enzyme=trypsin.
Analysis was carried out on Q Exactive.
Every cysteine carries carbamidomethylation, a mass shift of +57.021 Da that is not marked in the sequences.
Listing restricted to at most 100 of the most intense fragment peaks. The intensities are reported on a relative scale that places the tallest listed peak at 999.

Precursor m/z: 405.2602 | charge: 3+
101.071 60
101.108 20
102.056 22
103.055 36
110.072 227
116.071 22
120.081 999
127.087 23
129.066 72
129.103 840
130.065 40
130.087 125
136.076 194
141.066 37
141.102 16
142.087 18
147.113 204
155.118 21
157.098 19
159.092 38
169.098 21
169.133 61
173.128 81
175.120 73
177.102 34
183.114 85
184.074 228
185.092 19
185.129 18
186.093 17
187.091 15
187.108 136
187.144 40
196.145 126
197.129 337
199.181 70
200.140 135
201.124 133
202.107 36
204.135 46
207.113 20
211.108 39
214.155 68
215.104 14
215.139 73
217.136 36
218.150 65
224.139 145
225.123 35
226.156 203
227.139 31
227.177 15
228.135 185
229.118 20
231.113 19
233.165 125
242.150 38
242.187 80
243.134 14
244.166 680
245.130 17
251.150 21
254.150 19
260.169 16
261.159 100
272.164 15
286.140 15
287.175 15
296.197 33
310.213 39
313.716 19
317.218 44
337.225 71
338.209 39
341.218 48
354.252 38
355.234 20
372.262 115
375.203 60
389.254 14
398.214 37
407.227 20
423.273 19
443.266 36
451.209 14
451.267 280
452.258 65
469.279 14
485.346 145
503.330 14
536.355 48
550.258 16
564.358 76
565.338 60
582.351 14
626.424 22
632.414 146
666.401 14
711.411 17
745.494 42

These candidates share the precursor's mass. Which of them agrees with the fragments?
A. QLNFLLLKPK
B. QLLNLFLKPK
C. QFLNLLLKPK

Best fit: B
Matches among the b and y ions: 5 for A, 9 for B and 4 for C.

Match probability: 99%
Fragment annotation: y_1 (147.11); y_2 (244.17); y_3 (372.26); y_4 (485.35); y_5 (632.41); y_6 (745.49); b_2 (242.15); b_3 (355.23); b_4 (469.28); y_1-H2O (129.10); y_1-NH3 (130.09); y_2-H2O (226.16); y_2-NH3 (227.14); y_3-H2O (354.25); b_2-H2O (224.14); b_2-NH3 (225.12); b_3-H2O (337.23); b_3-NH3 (338.21); b_4-H2O (451.27); b_5-NH3 (565.34); a_1 (101.07); a_2 (214.16); int. LL-CO (199.18); int. LN-CO (200.14); int. LL (227.18); int. LN (228.14); int. LF-CO (233.17); int. LK (242.19); int. LF (261.16); int. LLN (341.22); int. NLF (375.20); int. FLK (389.25); K immonium (101.11); F immonium (120.08)